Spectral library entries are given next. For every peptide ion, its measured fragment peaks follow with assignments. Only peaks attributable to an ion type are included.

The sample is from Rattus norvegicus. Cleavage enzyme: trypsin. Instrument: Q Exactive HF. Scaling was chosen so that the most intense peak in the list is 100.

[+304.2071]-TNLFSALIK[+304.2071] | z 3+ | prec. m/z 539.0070
120.081	100	imm F
159.077	3	internal SA
305.215	10	cleaved tag
406.263	5	b1
451.320	96	y1
520.306	60	b2
564.405	66	y2
605.395	15	a3
633.390	95	b3
677.489	15	y3
748.526	7	y4
752.465	4	a4
780.458	19	b4
835.558	8	y5
849.479	46	b5-H2O
867.491	22	b5
910.531	5	a6
920.516	14	b6-H2O
938.528	25	b6
1051.612	5	b7
Probability: 99%

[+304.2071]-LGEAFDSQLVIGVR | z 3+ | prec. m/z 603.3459
120.081	100	imm F
158.092	5	y1-NH3
175.119	19	y1
203.066	4	internal DS
216.098	6	internal SQ
263.103	14	internal FD
305.215	19	cleaved tag
314.183	6	y3-NH3
331.209	18	y3
334.140	4	internal AFD
390.304	17	a1
418.299	76	b1
427.266	4	y4-NH3
444.293	28	y4
475.320	16	b2
543.362	42	y5
647.405	7	a4
656.446	15	y6
675.400	94	b4
784.505	4	y7
804.454	4	b5-H2O
822.468	6	b5
871.536	5	y8
937.495	4	b6
1315.698	6	y12-H2O
Probability: 99%

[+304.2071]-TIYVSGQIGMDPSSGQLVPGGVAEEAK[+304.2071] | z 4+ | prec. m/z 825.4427
136.076	13	imm Y
145.061	7	internal SG
155.082	12	internal PG
169.134	7	internal VP-CO
185.092	8	internal PS
186.087	11	internal GQ
197.128	7	internal VP
212.103	30	internal PGG
273.119	14	internal SGQ
305.215	27	cleaved tag
311.172	20	internal VPGG
382.209	11	y4-NH3²⁺
417.180	8	internal IGMD
451.320	63	y1
457.205	19	internal PSSGQ
522.357	41	y2
570.289	10	internal PSSGQL
651.400	29	y3
682.410	34	b3
780.442	23	y4
781.481	24	b4
851.479	39	y5
868.511	13	b5
925.533	8	b6
1035.578	8	b7-H2O
1053.591	35	b7
1064.596	7	y8
1161.644	100	y9
1166.674	29	b8
1223.697	12	b9
1354.738	13	b10
1451.753	6	b11-H2O
1469.765	49	b11
1635.837	6	b13-H2O
Probability: 99%